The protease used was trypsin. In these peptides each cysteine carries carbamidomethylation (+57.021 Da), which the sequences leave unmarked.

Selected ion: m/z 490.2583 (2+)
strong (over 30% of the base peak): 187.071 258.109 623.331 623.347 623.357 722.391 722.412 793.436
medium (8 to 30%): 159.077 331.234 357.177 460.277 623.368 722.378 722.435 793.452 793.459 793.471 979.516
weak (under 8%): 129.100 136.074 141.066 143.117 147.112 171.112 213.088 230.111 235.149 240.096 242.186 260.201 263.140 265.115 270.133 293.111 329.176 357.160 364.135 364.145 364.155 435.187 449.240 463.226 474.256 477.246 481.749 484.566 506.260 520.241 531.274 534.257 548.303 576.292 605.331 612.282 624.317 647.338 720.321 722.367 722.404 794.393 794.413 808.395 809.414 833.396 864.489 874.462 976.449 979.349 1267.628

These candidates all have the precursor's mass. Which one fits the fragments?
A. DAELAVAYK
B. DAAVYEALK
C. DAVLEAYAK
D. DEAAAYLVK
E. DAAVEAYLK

Option B. Matches among the b and y ions: 5 for A, 14 for B, 5 for C, 3 for D and 11 for E.

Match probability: 99%
Fragment ions:
136.074: Y immonium
147.112: y1
159.077: a2
187.071: b2
230.111: a3
240.096: b3-H2O
242.186: y2-H2O
258.109: b3
260.201: y2
331.234: y3
357.177: b4
460.277: y4
481.749: p-NH3²⁺
520.241: b5
605.331: y5-H2O
623.347: y5
720.321: b7
722.412: y6
793.452: y7
833.396: b8
864.489: y8
979.516: p